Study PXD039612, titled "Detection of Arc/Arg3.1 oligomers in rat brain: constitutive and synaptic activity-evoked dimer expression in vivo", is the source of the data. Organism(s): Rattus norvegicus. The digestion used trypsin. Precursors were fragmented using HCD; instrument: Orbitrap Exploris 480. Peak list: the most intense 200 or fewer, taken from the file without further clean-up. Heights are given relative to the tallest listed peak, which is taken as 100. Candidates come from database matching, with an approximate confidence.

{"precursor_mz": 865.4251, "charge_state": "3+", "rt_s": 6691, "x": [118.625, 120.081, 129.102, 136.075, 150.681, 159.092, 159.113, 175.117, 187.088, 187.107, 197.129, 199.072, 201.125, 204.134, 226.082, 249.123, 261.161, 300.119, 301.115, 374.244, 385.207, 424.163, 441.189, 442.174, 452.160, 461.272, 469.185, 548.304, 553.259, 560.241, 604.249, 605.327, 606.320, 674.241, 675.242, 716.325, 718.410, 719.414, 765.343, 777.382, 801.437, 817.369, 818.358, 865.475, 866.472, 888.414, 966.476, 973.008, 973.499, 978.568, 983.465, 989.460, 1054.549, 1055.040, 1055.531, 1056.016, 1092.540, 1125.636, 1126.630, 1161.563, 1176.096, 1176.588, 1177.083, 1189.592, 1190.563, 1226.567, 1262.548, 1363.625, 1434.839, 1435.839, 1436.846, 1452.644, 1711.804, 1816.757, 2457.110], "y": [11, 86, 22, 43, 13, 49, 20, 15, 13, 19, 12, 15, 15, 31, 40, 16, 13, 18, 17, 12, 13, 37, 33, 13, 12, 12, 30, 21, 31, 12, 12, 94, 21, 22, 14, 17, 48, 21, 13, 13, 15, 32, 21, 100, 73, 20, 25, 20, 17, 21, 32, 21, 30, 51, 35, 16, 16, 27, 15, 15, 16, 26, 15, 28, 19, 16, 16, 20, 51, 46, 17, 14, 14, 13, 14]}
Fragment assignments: 605.33: y7 | 120.08: imm F | 1434.84: y14 | 159.09: imm W | 718.41: y8 | 1435.84: y14 isotope | 136.08: imm Y | 226.08: b2-H2O | 204.13: y2 | 469.19: b4-H2O | 1054.55: y19++ | 1125.64: y11 | 1176.59: y21++ isotope | 129.10: y1-H2O | 978.57: y10 | 548.30: y6 | 719.41: y8 isotope | 159.11: y3++ | 973.01: y18++ | 187.11: y2-NH3 | 301.12: b3 | 1436.85: y14 2nd isotope | 1176.10: y21++ | 1126.63: y11 isotope | 1177.08: y21++ 2nd isotope | 261.16: internal FL | 374.24: y4 | 461.27: y5
Proposed sequence: ENGWYDEEHPLVFLFLGSSGIGK
Confidence: confident, 99%
Modified residues: none
Calculated mass: 2593.2489 Da
Precursor error: +1.8 ppm
Explained intensity: 45%
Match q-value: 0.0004
Residues whose order the peaks leave open: E1-N2, D6-H9, P10-V12, L14-F15, G22-K23